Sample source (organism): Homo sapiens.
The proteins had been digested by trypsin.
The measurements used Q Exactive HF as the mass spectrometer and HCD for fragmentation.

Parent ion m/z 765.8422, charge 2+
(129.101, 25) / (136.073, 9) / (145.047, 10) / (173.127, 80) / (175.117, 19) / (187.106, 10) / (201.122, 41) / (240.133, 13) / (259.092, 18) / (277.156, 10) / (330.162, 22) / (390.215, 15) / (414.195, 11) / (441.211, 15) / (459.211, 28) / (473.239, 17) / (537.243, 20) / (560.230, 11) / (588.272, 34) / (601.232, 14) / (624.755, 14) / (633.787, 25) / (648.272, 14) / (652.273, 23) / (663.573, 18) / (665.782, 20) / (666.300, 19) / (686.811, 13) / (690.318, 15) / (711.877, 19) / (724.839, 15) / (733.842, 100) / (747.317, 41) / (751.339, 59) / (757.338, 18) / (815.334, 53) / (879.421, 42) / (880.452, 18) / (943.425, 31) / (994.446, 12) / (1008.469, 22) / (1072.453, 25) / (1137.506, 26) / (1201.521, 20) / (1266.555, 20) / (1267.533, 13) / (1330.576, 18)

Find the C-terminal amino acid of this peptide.
Arginine, i.e. R.

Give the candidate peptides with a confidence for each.
  SLEEEKYDM[Oxidation]SGAR 0.99

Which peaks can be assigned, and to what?
175.117 y1; 390.215 y4; 537.243 y5; 652.273 y6; 815.334 y7; 943.425 y8; 1072.453 y9; 1201.521 y10; 1330.576 y11; 665.782 y11++; 201.122 b2; 330.162 b3; 459.211 b4; 879.421 b7; 994.446 b8; 588.272 y6-CH4SO; 751.339 y7-CH4SO; 1008.469 y9-CH4SO; 1266.555 y11-CH4SO; 633.787 y11-CH4SO++; 1267.533 b11-H2O; 173.127 a2; 733.842 precursor-CH4SO++; 757.338 precursor-NH3++; 259.092 EE internal; 136.073 immonium Y

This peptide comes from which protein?
Caspase-14 (CASP14, P31944), residues 6 to 18.